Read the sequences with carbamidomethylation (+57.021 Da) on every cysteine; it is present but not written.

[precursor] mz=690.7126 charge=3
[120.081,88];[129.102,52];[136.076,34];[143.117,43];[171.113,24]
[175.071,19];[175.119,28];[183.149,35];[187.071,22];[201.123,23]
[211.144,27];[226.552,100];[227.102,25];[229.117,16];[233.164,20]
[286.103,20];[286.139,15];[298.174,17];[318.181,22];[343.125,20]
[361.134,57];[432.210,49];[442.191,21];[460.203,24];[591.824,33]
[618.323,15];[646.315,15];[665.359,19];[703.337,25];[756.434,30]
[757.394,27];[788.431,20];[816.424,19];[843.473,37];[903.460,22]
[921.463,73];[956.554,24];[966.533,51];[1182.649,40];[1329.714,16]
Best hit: GLTEQLVFPEISPDQIKR, probability 0.90
Modifications: none
Theoretical neutral mass: 2069.1157 Da
Error: +0.1 ppm
Intensity explained: 32%
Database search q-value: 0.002
From protein: Large ribosomal subunit protein uL5 (rplE, H9UD85)
Species: Fervidobacterium pennivorans
Measured neutral mass: 2069.116 Da
Explained peaks:
| m/z | ion |
|---|---|
| 120.08 | imm. F |
| 143.12 | a2 |
| 1182.65 | y10 |
| 843.47 | y7 |
| 591.82 | y10²⁺ |
| 756.43 | y6 |
| 175.12 | y1 |
| 956.55 | y8 |
| 171.11 | b2 |
| 665.36 | y11²⁺ |
| 298.17 | internal-ISP |
| 1329.71 | y11 |

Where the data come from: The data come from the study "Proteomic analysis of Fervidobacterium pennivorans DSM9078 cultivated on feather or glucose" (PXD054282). organism=Fervidobacterium pennivorans DSM 9078. Conditions of this sample: strain: DSM 9078; genome: CP003260. Digestion of the proteins employed trypsin. Acquisition was done on Orbitrap Exploris 480.